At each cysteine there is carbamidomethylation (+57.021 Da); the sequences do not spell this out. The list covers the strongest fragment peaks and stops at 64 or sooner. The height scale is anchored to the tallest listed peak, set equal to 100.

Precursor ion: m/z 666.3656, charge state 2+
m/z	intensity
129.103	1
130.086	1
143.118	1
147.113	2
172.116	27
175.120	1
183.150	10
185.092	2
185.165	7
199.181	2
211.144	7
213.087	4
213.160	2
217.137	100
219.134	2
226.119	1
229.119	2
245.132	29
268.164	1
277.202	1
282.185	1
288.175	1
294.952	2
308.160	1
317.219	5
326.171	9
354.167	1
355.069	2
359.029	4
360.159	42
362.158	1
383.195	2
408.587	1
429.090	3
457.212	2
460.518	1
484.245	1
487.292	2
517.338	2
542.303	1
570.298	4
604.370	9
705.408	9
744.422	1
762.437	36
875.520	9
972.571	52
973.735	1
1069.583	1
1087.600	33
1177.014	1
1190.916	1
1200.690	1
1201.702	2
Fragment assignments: 147.113 y(1) | 317.219 y(3) | 517.338 y(5) | 604.370 y(6) | 705.408 y(7) | 762.437 y(8) | 875.520 y(9) | 972.571 y(10) | 1087.600 y(11) | 1200.690 y(12) | 245.132 b(2) | 360.159 b(3) | 457.212 b(4) | 570.298 b(5) | 129.103 y(1)-H2O | 130.086 y(1)-NH3 | 744.422 y(8)-H2O | 1069.583 y(11)-H2O | 217.137 a(2) | 542.303 a(5) | 183.150 PL-CO internal | 185.092 DP-CO internal | 211.144 PL internal | 213.087 DP internal | 229.119 ID internal | 268.164 PLG internal | 326.171 IDP internal | 383.195 DPLG internal | 1201.702 y(12) M+1
Likeliest peptide: MIDPLGTSSLGLK (0.99)
Mods: none; Elemental formula: C58H102N14O19S; Calculated monoisotopic mass: 1330.7166 Da; Error: +0.0 ppm; Matched intensity: 84%; Precursor neutral mass: 1330.717 Da; Order not fixed by the main ion series: S9-L10, G11-L12

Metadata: The sample was obtained from Homo sapiens. Fragment ions were generated by HCD.